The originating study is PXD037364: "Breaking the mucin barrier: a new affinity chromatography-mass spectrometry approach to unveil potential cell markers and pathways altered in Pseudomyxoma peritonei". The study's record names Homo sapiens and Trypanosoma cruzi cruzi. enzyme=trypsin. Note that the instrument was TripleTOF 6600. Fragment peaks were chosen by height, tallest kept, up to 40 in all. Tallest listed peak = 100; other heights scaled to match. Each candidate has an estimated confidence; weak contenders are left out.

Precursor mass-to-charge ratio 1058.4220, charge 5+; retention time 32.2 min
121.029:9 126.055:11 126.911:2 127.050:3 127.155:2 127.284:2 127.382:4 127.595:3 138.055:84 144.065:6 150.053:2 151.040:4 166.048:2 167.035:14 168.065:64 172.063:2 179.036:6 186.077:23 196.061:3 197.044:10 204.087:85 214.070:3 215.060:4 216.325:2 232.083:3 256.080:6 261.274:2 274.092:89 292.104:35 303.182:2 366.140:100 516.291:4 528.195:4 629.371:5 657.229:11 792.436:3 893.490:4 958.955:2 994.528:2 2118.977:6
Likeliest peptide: not identified
Precursor neutral mass: 5287.074 Da